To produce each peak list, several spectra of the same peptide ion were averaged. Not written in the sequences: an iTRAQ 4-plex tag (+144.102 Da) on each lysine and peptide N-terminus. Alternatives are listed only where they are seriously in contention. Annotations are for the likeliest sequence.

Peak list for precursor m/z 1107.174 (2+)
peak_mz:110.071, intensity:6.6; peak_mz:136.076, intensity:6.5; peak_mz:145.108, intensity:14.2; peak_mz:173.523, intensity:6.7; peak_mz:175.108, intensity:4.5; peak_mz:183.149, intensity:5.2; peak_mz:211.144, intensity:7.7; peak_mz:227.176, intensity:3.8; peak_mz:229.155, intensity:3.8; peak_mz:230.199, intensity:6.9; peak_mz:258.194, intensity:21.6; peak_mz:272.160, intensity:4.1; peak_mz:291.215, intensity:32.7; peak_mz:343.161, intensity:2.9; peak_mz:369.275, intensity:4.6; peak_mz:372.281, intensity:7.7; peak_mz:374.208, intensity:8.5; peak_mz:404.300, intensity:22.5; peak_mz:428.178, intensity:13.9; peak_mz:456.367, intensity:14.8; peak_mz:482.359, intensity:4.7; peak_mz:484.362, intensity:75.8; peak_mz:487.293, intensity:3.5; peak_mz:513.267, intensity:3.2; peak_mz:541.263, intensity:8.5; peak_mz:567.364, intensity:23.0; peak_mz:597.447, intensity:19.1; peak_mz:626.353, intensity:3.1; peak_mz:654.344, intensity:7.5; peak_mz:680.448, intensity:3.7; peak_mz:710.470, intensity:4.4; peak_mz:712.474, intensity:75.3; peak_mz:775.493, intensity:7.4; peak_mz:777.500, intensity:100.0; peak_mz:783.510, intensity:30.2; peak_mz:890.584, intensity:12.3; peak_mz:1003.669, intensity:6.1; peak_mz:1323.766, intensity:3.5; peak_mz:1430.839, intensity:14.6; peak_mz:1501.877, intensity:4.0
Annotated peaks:
ion	m/z
y1 +K	291.215
y2 +I	404.300
y3 +Y	567.364
y4 +L	680.448
y5 +P	777.500
y6 +L	890.584
y7 +L	1003.669
y11	1430.839
y12 +A	1501.877
b1 +I	258.194
b3 +LI	484.362
b4 +L	597.447
b5 +D	712.474
b6 +A	783.510
b11	1323.766
a1	230.199
a3	456.367
internal LP-CO	183.149
internal LP	211.144
internal LI	227.176
internal NDL	343.161
internal PLY	374.208
internal PTND	428.178
internal LPLY	487.293
internal PTNDL	541.263
internal PTNDLL	654.344
Imm-Y	136.076
tag ion	145.108
Top hit: ILILDAPTNDLLPLYIK
Probability: 0.99
Formula: C100[13C]6H177N21[15N]2O27; Explained intensity: 90%; Cleavages seen: 12 of 16

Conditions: The sample analysed here came from Plasmodium falciparum. Fragmentation: HCD.